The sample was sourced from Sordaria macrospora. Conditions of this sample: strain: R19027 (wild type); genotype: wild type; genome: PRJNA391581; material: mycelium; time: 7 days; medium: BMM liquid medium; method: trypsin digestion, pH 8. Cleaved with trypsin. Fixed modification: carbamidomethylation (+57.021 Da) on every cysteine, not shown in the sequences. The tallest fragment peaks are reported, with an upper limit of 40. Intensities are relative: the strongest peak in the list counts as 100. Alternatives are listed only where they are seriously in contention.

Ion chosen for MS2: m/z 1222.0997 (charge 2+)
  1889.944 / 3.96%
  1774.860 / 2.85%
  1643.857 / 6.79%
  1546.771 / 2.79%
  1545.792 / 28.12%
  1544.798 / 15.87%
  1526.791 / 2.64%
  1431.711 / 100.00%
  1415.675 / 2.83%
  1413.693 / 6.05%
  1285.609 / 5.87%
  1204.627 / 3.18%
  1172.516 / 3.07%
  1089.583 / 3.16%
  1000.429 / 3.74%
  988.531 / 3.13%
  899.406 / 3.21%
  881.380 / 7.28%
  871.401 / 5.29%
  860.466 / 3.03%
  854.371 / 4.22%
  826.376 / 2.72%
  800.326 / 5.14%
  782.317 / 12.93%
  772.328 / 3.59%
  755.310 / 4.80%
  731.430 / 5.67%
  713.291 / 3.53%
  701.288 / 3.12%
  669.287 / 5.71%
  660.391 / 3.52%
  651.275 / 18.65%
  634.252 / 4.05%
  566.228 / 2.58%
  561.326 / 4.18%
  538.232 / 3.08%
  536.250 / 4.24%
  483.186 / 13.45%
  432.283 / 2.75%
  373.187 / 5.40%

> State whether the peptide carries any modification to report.
No, none to report.

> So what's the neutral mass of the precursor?
The m/z less the proton mass (1.00728), all multiplied by 2, is 2442.185 Da.

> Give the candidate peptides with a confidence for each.
SVFGYDMVLPMNTGAEAVETAIK
ID confidence: 0.99

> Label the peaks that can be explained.
b4-H2O+ at 373.187, y4+ at 432.283, FGYD internal at 483.186, b5-H2O+ at 536.250, y5+ at 561.326, b6-H2O+ at 651.275, y6+ at 660.391, b6+ at 669.287, y7+ at 731.430, a7+ at 772.328, b7-H2O+ at 782.317, b7+ at 800.326, y8+ at 860.466, a8+ at 871.401, b8-H2O+ at 881.380, b8+ at 899.406, y10+ at 988.531, y11+ at 1089.583, y14-H2O+ at 1413.693, y14+ at 1431.711, y15-H2O+ at 1526.791, y15+ at 1544.798, y15+ M+1 at 1545.792, y16+ at 1643.857, y18+ at 1889.944

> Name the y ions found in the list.
y4, y5, y6, y7, y8, y10, y11, y14, y15, y16 and y18.

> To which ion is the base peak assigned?
What appears at m/z 1431.711 is y14+, namely the last 14 residues (PMNTGAEAVETAIK), charge 1+.

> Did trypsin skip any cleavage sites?
Missed cleavages: none.